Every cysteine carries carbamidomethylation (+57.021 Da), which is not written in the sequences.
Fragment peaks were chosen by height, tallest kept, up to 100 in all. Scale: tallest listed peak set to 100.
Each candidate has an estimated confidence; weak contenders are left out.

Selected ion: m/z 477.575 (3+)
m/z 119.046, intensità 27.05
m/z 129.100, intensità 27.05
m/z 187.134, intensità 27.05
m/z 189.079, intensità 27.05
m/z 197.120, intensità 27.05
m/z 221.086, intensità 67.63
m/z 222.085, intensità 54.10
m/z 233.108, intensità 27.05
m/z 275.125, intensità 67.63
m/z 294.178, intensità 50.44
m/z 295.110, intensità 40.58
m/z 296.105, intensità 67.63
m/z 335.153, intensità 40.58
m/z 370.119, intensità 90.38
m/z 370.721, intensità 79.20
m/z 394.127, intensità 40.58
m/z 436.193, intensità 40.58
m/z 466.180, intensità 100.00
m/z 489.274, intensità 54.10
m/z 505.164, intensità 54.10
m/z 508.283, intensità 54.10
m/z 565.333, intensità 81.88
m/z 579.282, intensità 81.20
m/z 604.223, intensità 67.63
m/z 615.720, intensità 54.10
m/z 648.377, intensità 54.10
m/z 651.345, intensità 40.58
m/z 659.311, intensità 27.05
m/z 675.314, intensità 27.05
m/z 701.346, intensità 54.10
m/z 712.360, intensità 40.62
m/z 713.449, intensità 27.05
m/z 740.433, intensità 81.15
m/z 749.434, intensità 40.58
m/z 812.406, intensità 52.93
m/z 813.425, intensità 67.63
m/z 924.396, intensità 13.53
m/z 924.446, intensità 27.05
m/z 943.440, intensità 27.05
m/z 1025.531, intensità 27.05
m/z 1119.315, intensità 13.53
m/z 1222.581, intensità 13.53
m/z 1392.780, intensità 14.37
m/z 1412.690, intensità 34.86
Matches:
* HHLTETM[+15.9949]GLTFK, 90%
Modifications: oxidation on M7; Formula: C63H99N17O19S; Monoisotopic mass: 1429.7024 Da; Explained intensity: 19%; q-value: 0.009; Order taken from the database: L3-E5, G8-T10, F11-K12
Explained peaks: b2 275.125; y2 294.178; y5 565.333; b6-H2O 701.346; y6 712.360; y7 813.425; y8-H2O 924.446

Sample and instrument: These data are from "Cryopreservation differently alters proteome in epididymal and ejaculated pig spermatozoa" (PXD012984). Sample source (organism): Sus scrofa domesticus. Sample details: material: spermatozoa. Enzyme: trypsin. The peptides were measured on TripleTOF 5600.